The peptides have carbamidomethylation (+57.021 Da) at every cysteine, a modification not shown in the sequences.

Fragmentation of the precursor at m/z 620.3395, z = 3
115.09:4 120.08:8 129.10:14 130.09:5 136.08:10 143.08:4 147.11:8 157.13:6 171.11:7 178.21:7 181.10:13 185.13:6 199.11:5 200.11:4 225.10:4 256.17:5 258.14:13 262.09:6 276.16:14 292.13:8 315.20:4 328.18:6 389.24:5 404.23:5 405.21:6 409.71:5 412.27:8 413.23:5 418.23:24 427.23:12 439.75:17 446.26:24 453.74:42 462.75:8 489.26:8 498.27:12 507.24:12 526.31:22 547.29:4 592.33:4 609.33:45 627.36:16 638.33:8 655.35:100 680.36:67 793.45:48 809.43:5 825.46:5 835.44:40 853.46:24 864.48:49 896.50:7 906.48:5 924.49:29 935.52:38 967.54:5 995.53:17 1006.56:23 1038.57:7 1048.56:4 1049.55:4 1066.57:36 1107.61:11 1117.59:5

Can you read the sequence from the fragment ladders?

For the precursor at m/z 620.3395 in charge state 3+, the neutral mass is 1857.997 Da.

The y series is read from the C-terminus and starts from water plus a proton (19.018):
y1 147.11: +128.09 = K
y2 276.16: +129.05 = E
y3 389.24: +113.08 = L/I
y4 446.26: +57.02 = G
y5 609.33: +163.07 = Y
y6 680.36: +71.03 = A
y7 793.45: +113.09 = L/I
y8 864.48: +71.03 = A
y9 935.52: +71.04 = A
y10 1006.56: +71.04 = A
y11 1107.61: +101.05 = T
Remaining mass between the last y ion and MH+: 751.39 = a gap of unknown composition

For the b series, read from the N-terminus and start from a proton (1.007):
b ion 526.31: +525.30 = a gap of unknown composition
b ion 655.35: +129.04 = E
b ion 853.46: +198.11 = possibly P + T (order not shown)
b ion 924.49: +71.03 = A
b ion 995.53: +71.04 = A
b ion 1066.57: +71.04 = A

b 655.35 plus y 1107.61 differs from the neutral mass plus two protons by 97.05 = P

Together the steps give [gap 525.30]EPTAAALAYGLEK, with each open stretch written as its mass. L stands for leucine or isoleucine, which have the same mass.

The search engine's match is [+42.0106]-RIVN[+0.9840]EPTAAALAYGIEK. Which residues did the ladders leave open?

- [+42.0106]-RIVN[+0.9840]: calculated 525.291, observed 525.30
Whole peptide: calculated 1857.984 Da, measured 1857.997.

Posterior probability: 90%
Ion assignments:
- y1, 147.11
- y2, 276.16
- y3, 389.24
- y4, 446.26
- y5, 609.33
- y6, 680.36
- y7, 793.45
- y8, 864.48
- y9, 935.52
- y10, 1006.56
- y11, 1107.61
- b4, 526.31
- b5, 655.35
- b5(2+), 328.18
- b7, 853.46
- b7(2+), 427.23
- b8, 924.49
- b8(2+), 462.75
- b9, 995.53
- b9(2+), 498.27
- b10, 1066.57
- y1-18, 129.10
- y1-17, 130.09
- y2-18, 258.14
- b5-17, 638.33
- b7-18, 835.44
- b7-18(2+), 418.23
- b8-18, 906.48
- b8-18(2+), 453.74
- b9-18(2+), 489.26
- b10-18, 1048.56
- b10-17, 1049.55
- a7, 825.46
- a8, 896.50
- a10, 1038.57
- int. AA-28, 115.09
- int. AA, 143.08
- int. AL-28, 157.13
- int. GI, 171.11
- int. PT-18, 181.10
- int. AL, 185.13
- int. PT, 199.11
- int. AAL, 256.17
- int. AYG, 292.13
- int. LAYG, 405.21
- immonium Y, 136.08